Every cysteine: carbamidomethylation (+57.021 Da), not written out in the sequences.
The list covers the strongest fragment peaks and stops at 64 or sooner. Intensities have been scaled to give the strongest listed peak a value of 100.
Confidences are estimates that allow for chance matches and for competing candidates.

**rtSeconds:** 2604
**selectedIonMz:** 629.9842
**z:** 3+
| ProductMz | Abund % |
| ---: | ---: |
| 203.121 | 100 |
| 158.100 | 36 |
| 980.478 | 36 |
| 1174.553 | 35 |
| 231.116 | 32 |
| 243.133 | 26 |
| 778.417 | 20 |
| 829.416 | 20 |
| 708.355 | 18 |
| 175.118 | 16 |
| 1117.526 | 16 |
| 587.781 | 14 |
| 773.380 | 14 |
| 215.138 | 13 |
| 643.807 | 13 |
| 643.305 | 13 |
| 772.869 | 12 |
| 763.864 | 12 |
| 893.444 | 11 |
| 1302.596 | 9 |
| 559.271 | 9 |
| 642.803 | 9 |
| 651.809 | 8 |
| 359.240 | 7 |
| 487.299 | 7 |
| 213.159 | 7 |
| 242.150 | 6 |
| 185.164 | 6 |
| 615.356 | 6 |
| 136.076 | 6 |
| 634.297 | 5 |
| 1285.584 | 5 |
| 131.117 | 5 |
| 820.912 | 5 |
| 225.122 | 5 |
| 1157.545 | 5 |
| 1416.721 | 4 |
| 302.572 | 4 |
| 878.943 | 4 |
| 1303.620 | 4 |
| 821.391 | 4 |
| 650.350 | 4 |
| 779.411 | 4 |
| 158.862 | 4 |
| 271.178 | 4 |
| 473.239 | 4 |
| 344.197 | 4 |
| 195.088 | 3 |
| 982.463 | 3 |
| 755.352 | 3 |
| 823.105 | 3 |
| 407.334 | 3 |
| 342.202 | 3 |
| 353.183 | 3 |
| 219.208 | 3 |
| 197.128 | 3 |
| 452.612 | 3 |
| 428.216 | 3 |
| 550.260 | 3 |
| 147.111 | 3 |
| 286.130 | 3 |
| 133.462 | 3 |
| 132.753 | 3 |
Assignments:
| m/z | ion |
|---|---|
| 136.076 | imm Y |
| 175.118 | y1 |
| 185.164 | VI-CO internal |
| 195.088 | GH internal |
| 203.121 | a2 |
| 213.159 | VI internal |
| 215.138 | IE-CO internal |
| 225.122 | IE-H2O internal |
| 231.116 | b2 |
| 242.150 | IQ internal |
| 243.133 | IE internal |
| 271.178 | y2-NH3 |
| 342.202 | VIE internal |
| 344.197 | b3 |
| 359.240 | y3 |
| 428.216 | EIQG internal |
| 473.239 | b4 |
| 487.299 | y4 |
| 550.260 | y9-H2O++ |
| 559.271 | y9++ |
| 587.781 | y10++ |
| 615.356 | y5 |
| 642.803 | y11-H2O++ |
| 643.305 | y11-NH3++ |
| 643.807 | y11-NH3++ M+1 |
| 651.809 | y11++ |
| 708.355 | y12++ |
| 763.864 | y13-H2O++ |
| 772.869 | y13++ |
| 778.417 | y6 |
| 820.912 | y14-NH3++ |
| 829.416 | y14++ |
| 878.943 | y15++ |
| 893.444 | y7 |
| 980.478 | y8 |
| 1117.526 | y9 |
| 1157.545 | y10-NH3 |
| 1174.553 | y10 |
| 1285.584 | y11-NH3 |
| 1302.596 | y11 |
Top hit: MVIEIQGHSDYQQAIR
ID confidence: very high
PTMs: none; Monoisotopic mass: 1886.9309 Da; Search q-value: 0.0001; From protein: Uncharacterized protein (ASPBRDRAFT_119451, A0A1L9USW0); Protein positions: 296-311

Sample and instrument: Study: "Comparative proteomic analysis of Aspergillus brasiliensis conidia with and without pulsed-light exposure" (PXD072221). organism=Aspergillus brasiliensis CBS 101740. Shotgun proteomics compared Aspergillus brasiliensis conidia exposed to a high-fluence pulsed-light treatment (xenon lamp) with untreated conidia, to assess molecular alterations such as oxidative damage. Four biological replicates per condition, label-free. The sample: strain: CBS 101740; material: conidia; treatment: untreated control; dose: 0 J/cm2. The enzyme used for digestion was trypsin. The mass spectrometer was Q Exactive HF.